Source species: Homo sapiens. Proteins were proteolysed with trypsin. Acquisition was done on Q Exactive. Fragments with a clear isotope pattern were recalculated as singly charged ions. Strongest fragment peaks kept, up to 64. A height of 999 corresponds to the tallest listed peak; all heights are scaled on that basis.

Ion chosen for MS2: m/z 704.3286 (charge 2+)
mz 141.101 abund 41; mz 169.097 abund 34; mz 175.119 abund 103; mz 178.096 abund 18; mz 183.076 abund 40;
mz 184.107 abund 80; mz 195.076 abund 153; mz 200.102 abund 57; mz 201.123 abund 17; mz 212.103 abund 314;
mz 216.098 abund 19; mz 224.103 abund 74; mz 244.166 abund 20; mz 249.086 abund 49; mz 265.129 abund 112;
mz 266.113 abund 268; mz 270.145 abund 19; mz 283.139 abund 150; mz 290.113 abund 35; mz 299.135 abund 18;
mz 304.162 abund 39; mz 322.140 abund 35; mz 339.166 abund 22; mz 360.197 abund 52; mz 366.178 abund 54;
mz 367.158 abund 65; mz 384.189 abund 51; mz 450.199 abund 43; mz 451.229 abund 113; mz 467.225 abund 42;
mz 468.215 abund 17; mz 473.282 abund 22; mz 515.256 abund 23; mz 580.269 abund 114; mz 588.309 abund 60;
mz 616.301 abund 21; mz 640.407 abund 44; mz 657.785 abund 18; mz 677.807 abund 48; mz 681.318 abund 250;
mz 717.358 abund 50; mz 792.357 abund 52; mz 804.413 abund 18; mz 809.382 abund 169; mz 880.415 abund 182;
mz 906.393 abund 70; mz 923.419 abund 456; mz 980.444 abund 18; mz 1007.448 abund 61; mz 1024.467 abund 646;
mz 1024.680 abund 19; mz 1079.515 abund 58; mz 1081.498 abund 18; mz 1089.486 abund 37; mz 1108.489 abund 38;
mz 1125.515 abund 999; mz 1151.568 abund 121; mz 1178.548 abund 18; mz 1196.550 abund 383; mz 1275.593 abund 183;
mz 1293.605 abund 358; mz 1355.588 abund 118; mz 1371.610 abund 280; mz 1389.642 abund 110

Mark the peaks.
- 141.101: internal PA-CO
- 169.097: internal PA
- 175.119: y1
- 184.107: a2
- 195.076: b2-NH3
- 212.103: b2
- 216.098: internal TN
- 265.129: b3-H2O
- 266.113: b3-NH3
- 270.145: internal PAT
- 283.139: b3
- 304.162: y2
- 366.178: b4-H2O
- 367.158: b4-NH3
- 384.189: b4
- 451.229: y3
- 467.225: b5-H2O
- 580.269: y4
- 681.318: y5
- 792.357: y6-NH3
- 809.382: y6
- 906.393: y7-NH3
- 923.419: y7
- 1007.448: y8-NH3
- 1024.467: y8
- 1108.489: y9-NH3
- 1125.515: y9
- 1178.548: y10-H2O
- 1196.550: y10
- 1275.593: y11-H2O
- 1293.605: y11

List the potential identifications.
NPATTNQTEFER
Confidence in the match: 0.99

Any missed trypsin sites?
Missed cleavages: none.